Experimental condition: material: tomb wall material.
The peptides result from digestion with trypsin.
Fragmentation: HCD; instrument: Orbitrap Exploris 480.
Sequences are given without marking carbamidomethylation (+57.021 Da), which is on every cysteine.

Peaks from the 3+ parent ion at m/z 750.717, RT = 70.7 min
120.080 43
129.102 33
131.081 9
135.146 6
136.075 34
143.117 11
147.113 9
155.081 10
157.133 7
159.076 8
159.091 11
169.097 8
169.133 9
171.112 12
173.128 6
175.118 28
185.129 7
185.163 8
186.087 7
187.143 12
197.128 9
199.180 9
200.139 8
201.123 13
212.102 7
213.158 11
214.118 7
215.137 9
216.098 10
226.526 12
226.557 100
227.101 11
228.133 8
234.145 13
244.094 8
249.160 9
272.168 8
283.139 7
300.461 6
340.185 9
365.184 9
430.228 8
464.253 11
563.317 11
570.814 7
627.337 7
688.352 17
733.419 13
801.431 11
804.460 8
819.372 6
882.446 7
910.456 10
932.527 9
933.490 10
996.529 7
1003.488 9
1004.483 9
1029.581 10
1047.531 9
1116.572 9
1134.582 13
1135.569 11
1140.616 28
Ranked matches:
* EGTITAGSASQISDGAAAVVVMSK	probable, 85%
* DGTITAGTASQISDGAAAVVVMSK	unlikely, 5%
Another sequence also explains some of the peaks.
Chemical formula: C93H160N26O36S
Calculated mass: 2249.1209 Da
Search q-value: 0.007
Precursor neutral mass: 2249.129 Da
Explained peaks for the leading candidate: y1 (147.113), y2 (234.145), y3 (365.184), y4 (464.253), y5 (563.317), y7 (733.419), y8 (804.460), y10 (932.527), y11 (1047.531), y12 (1134.582), b11 (1003.488), b12 (1116.572), y1-H2O (129.102), a2 (159.076), b11 isotope (1004.483)